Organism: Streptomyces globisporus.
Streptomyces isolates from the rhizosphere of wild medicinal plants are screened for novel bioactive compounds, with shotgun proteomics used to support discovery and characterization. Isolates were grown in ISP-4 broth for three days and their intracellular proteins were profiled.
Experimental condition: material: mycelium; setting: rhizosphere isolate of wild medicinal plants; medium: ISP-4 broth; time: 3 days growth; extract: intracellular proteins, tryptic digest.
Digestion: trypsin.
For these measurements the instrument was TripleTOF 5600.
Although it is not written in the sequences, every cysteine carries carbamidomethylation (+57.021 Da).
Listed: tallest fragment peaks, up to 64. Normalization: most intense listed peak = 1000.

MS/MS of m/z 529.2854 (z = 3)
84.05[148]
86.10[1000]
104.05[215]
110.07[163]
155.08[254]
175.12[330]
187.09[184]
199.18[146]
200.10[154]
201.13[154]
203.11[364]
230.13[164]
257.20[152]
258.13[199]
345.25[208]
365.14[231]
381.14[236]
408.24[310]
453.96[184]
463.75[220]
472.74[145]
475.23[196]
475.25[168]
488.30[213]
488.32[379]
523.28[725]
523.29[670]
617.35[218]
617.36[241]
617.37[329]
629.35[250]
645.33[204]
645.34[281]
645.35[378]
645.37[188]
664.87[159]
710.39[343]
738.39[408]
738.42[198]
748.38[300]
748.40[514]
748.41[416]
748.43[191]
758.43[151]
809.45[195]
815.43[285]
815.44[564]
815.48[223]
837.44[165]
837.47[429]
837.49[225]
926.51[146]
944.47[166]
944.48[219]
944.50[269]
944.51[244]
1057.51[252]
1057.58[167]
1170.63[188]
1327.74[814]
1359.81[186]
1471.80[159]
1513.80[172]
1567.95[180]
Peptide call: QAESLLEGLGLHYR
Match confidence: near certain
Runners-up: none
Modified residues: none | Elemental formula: C70H112N20O22 | Precursor mass error: +5.3 ppm | Cleavages seen: 9 of 13 | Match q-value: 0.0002 | Protein match: Serine--tRNA ligase (SGL43_02501, A0ABM9GVE9) | Neutral mass: 1584.834 Da
Fragment matches:
84.05[148] unassigned
86.10[1000] L/I immonium
104.05[215] unassigned
110.07[163] H immonium
155.08[254] unassigned
175.12[330] y_1
187.09[184] unassigned
199.18[146] unassigned
200.10[154] b_2
201.13[154] unassigned
203.11[364] unassigned
230.13[164] unassigned
257.20[152] unassigned
258.13[199] unassigned
345.25[208] unassigned
365.14[231] unassigned
381.14[236] unassigned
408.24[310] y_7^2+
453.96[184] unassigned
463.75[220] y_8-H2O^2+
472.74[145] y_8^2+
475.23[196] unassigned
475.25[168] y_3
488.30[213] unassigned
488.32[379] unassigned
523.28[725] p-H2O^3+
523.29[670] unassigned
617.35[218] unassigned
617.36[241] unassigned
617.37[329] unassigned
629.35[250] y_11^2+
645.33[204] unassigned
645.34[281] y_5
645.35[378] unassigned
645.37[188] unassigned
664.87[159] unassigned
710.39[343] unassigned
738.39[408] unassigned
738.42[198] unassigned
748.38[300] unassigned
748.40[514] unassigned
748.41[416] unassigned
748.43[191] unassigned
758.43[151] y_6
809.45[195] unassigned
815.43[285] unassigned
815.44[564] y_7
815.48[223] unassigned
837.44[165] unassigned
837.47[429] unassigned
837.49[225] unassigned
926.51[146] unassigned
944.47[166] unassigned
944.48[219] unassigned
944.50[269] y_8
944.51[244] unassigned
1057.51[252] unassigned
1057.58[167] y_9
1170.63[188] unassigned
1327.74[814] unassigned
1359.81[186] unassigned
1471.80[159] unassigned
1513.80[172] unassigned
1567.95[180] unassigned